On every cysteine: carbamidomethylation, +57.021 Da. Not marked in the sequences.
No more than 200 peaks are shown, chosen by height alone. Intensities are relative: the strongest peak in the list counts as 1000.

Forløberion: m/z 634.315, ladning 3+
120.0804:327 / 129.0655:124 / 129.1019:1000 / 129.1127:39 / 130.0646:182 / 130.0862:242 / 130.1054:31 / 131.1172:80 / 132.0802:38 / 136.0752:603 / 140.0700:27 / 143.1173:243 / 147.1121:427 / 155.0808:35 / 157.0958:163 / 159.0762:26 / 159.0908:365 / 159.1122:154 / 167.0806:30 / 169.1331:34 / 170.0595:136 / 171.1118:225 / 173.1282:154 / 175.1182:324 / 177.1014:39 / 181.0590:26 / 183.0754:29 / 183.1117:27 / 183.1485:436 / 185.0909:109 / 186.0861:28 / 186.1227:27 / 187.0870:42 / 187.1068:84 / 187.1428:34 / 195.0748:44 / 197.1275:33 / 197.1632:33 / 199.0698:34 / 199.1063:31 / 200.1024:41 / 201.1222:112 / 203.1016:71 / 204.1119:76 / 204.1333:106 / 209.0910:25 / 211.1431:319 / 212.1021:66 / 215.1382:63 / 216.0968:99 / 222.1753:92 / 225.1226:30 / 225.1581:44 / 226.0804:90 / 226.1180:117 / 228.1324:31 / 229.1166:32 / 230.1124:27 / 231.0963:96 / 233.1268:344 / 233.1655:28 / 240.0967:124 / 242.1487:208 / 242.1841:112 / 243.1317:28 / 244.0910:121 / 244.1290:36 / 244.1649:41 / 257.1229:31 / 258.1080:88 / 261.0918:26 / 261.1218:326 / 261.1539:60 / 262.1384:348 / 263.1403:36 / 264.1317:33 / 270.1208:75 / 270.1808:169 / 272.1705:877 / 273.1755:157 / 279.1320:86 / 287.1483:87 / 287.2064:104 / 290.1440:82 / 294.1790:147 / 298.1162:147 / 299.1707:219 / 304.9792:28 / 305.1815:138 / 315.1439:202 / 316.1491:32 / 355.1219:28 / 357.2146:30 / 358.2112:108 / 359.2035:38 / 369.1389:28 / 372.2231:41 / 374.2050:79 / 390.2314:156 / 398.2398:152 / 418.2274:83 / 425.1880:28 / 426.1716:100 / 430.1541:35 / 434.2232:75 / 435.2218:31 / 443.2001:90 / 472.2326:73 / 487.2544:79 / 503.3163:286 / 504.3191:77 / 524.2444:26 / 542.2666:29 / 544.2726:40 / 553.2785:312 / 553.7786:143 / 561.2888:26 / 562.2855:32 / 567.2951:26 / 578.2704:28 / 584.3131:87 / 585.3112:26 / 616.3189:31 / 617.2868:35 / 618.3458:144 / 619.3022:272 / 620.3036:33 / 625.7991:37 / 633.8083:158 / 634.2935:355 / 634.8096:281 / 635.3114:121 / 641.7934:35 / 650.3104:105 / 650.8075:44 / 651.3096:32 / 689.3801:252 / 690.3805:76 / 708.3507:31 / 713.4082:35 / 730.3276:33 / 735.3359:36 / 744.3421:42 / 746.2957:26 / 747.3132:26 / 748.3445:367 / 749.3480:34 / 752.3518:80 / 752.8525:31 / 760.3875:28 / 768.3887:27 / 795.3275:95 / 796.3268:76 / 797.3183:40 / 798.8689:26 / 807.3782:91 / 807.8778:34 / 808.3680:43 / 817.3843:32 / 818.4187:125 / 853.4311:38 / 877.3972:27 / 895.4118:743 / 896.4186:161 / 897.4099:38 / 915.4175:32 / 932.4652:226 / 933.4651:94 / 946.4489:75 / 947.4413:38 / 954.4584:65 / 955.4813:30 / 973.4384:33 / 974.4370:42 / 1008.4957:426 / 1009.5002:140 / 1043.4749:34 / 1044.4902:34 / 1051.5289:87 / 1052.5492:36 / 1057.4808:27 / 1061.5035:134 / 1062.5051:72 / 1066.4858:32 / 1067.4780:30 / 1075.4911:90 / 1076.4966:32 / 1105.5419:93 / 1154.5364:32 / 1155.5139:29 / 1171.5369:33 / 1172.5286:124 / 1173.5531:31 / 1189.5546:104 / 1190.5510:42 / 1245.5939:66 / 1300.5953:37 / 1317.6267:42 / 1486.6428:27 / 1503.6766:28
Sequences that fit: {"VGLQWQQENEADLKDK": "secure, 99%"}
PTMs: none | Molecular formula: C82H129N23O29 | Share of listed intensity explained: 29% | Backbone bonds with an ion: 14 of 15 | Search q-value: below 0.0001 | Source protein: Dynein axonemal assembly factor 5 (Dnaaf5, B9EJR8) | Protein positions: 310-325 | Species: Mus musculus | Order taken from the database: V1-G2
Fragment annotation: [(129.1019, "a(2)"), (130.0862, "y(1)-17"), (147.1121, "y(1)"), (157.0958, "b(2)"), (159.0908, "imm W"), (187.1068, "y(3)-17(2+)"), (242.1841, "a(3)"), (244.1290, "y(2)-18"), (262.1384, "y(2)"), (263.1403, "y(2) M+1"), (270.1808, "b(3)"), (299.1707, "internal-GLQ"), (372.2231, "y(3)-18"), (390.2314, "y(3)"), (398.2398, "b(4)"), (430.1541, "internal-NEAD"), (443.2001, "internal-QWQ"), (503.3163, "y(4)"), (504.3191, "y(4) M+1"), (567.2951, "b(5)-17"), (584.3131, "b(5)"), (585.3112, "b(5) M+1"), (618.3458, "y(5)"), (650.3104, "y(11)-18(2+)"), (650.8075, "y(11)-18(2+) M+1"), (651.3096, "y(11)-18(2+) M+2"), (689.3801, "y(6)"), (690.3805, "y(6) M+1"), (752.3518, "y(12)(2+)"), (752.8525, "y(12)(2+) M+1"), (807.3782, "y(13)-18(2+)"), (807.8778, "y(13)-18(2+) M+1"), (818.4187, "y(7)"), (932.4652, "y(8)"), (933.4651, "y(8) M+1"), (1043.4749, "y(9)-18"), (1044.4902, "y(9)-17"), (1061.5035, "y(9)"), (1062.5051, "y(9) M+1"), (1066.4858, "b(9)-17"), (1171.5369, "y(10)-18"), (1172.5286, "y(10)-17"), (1189.5546, "y(10)"), (1190.5510, "y(10) M+1"), (1300.5953, "y(11)-17"), (1317.6267, "y(11)"), (1503.6766, "y(12)")]
Probable second peptide in the scan: YPLFEGQETGK, 2+, precursor 634.81. Ions: y(2) 204.1333, b(2) 261.1218, y(3) 305.1815, b(3) 374.2050, y(4) 434.2232, y(6) 619.3022, y(7) 748.3445, y(8) 895.4118, y(9) 1008.4957, y(10) 1105.5419

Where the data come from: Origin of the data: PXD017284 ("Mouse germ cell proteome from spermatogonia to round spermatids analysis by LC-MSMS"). The sample material stems from Mus musculus. Recorded for this sample: material: male germ cells; fraction: fraction 1. The protease used was trypsin. Acquired on Q Exactive HF with HCD.